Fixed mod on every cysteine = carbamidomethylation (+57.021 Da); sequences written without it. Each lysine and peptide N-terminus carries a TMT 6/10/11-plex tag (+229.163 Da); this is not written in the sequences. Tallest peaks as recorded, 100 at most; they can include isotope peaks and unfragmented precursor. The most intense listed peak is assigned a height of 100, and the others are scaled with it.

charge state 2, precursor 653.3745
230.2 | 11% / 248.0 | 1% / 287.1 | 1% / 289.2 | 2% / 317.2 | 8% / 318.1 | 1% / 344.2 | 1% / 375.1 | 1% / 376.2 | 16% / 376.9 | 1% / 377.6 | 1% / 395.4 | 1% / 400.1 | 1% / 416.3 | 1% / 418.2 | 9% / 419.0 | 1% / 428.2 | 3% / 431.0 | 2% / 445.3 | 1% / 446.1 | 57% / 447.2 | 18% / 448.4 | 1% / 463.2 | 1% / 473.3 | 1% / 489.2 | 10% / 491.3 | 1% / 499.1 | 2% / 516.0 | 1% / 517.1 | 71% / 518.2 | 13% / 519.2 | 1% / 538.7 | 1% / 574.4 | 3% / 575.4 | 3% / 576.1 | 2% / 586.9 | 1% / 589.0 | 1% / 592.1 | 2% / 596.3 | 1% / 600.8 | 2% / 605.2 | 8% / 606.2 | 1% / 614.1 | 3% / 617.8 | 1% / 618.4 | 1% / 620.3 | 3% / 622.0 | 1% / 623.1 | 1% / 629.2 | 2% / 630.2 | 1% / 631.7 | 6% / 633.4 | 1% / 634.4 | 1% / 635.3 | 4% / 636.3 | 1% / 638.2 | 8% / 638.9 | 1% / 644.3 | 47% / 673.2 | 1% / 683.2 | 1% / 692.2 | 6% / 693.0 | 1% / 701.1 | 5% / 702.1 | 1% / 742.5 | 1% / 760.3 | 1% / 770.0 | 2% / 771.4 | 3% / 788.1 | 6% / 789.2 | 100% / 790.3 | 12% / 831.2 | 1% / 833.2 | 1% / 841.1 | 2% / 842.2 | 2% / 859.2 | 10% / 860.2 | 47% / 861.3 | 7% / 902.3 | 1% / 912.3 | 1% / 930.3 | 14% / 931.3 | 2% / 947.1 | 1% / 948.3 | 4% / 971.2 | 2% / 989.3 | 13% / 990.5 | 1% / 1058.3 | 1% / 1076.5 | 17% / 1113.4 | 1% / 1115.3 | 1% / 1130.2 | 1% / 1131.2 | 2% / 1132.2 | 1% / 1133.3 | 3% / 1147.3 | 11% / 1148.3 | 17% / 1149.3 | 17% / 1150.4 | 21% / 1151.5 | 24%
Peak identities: a1 = 289.2 | b1 = 317.2 | y1 = 376.2 | a2 = 418.2 | b2-18 = 428.2 | b2 = 446.1 | a3 = 489.2 | b3 = 517.1 | y4 = 605.2 | y4+i = 606.2 | b4 = 614.1 | precursor-18^2 = 644.3 | y5 = 692.2 | b5 = 701.1 | b5+i = 702.1 | y6-18 = 771.4 | b6 = 788.1 | y6 = 789.2 | y6+i = 790.3 | b7 = 859.2 | y7 = 860.2 | y7+i = 861.3 | b8 = 930.3 | b8+i = 931.3 | y8-18 = 971.2 | y8 = 989.3 | y8+i = 990.5
Peptide call: SEAPSSAAK
Conf.: 0.99
Formula: C50[13C]8H98N12[15N]2O19; Monoisotopic mass: 1304.7342 Da; Precursor mass error: +0.2 ppm; Matched intensity: 66%; Cleavages seen: 8 of 8; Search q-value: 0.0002; Precursor neutral mass: 1304.734 Da; Termini: one end was not made by the enzyme; Order not shown by the fragments: none

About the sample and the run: Sample organism: Mus musculus. Digestion protease: trypsin. Fragmentation | CID. MS2 resolution: low (0.5 m/z tolerance).